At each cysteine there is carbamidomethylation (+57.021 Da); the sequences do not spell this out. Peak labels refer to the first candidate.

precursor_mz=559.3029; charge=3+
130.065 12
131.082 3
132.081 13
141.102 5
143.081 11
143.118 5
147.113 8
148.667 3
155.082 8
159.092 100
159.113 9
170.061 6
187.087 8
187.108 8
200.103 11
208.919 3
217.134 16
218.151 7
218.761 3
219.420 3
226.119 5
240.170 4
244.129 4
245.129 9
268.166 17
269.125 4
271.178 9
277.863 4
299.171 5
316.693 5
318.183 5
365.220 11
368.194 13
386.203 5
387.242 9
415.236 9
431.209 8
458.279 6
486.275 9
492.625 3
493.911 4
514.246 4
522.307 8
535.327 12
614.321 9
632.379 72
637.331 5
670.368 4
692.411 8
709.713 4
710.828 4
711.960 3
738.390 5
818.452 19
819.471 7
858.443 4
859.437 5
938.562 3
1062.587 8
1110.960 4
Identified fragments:
143.081 b2
147.113 y1
155.082 internal PG
159.092 imm. W
159.113 internal VS-28
187.108 internal VS
200.103 b3
217.134 internal PF-28
218.151 y2
226.119 internal GVS-18
244.129 internal GVS
245.129 internal PF
268.166 y5^2
271.178 a4
299.171 b4
316.693 y6^2
318.183 internal GLF
365.220 y3
368.194 b5-18
386.203 b5
415.236 internal PGLF
431.209 internal PFW
486.275 internal PGLFA
535.327 y5
614.321 b7
632.379 y6
637.331 y11-17^2
818.452 y7
858.443 b9
1062.587 y9
Sequence: AAGVSVEPFWPGLFAK (99%)
Mods: none
Formula: C82H118N18O20
Calculated mass: 1674.8770 Da
Mass error: +5.9 ppm
Share of listed intensity explained: 73%
From protein: Large ribosomal subunit protein P1 (Rplp1, P47955)
Neutral mass: 1674.887 Da
Stretches of unproven order: V6-E7, P8-F9, G12-L13

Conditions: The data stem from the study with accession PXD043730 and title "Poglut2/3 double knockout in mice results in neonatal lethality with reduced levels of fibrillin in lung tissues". Sample species: Mus musculus. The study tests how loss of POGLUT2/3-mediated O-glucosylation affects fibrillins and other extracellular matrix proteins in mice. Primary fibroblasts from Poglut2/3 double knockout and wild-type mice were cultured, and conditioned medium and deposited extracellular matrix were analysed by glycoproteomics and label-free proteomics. Protein digestion was performed with trypsin. Acquisition details: instrument Q Exactive, fragmentation HCD.